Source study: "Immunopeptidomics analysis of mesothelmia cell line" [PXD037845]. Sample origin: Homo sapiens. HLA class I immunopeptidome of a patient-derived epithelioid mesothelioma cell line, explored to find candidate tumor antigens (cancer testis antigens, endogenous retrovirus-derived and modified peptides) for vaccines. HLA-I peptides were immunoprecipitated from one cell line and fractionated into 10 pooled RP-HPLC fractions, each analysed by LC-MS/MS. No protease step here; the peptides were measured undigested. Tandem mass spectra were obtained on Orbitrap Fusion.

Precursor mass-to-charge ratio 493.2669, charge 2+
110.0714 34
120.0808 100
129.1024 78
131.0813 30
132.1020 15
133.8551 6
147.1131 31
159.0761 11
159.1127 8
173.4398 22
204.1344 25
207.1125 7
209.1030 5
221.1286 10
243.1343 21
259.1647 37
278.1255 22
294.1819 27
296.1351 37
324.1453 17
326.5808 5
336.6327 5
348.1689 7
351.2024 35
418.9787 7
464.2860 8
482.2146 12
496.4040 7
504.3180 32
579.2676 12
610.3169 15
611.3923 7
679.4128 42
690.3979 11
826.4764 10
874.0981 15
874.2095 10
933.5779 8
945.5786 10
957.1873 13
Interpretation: SAHWPIFK
P(correct): 0.99
Intensity explained: 57% | Bond coverage: 6 of 7 | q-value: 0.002 | Protein match: Eukaryotic translation initiation factor 3 subunit B (EIF3B, P55884) | Residues: 423-430 | Precursor neutral mass: 984.519 Da | Residues whose order the peaks leave open: S1-A2
Marked peaks:
110.0714 34 imm H
120.0808 100 imm F
129.1024 78 y1-H2O+
131.0813 30 a2+
132.1020 15 ?
133.8551 6 ?
147.1131 31 y1+
159.0761 11 b2+
159.1127 8 ?
173.4398 22 ?
204.1344 25 ?
207.1125 7 ?
209.1030 5 int(AH)
221.1286 10 ?
243.1343 21 ?
259.1647 37 ?
278.1255 22 b3-H2O+
294.1819 27 y2+
296.1351 37 b3+
324.1453 17 int(HW)
326.5808 5 ?
336.6327 5 ?
348.1689 7 ?
351.2024 35 ?
418.9787 7 ?
464.2860 8 ?
482.2146 12 b4+
496.4040 7 ?
504.3180 32 y4+
579.2676 12 b5+
610.3169 15 ?
611.3923 7 ?
679.4128 42 ?
690.3979 11 y5+
826.4764 10 ?
874.0981 15 ?
874.2095 10 ?
933.5779 8 ?
945.5786 10 ?
957.1873 13 ?
Probable second peptide in the scan: GTFSKLFGK, charge 2, m/z 492.78; its peaks: 204.1344 -> y2+ | 351.2024 -> y3+ | 464.2860 -> y4+ | 679.4128 -> y6+ | 826.4764 -> y7+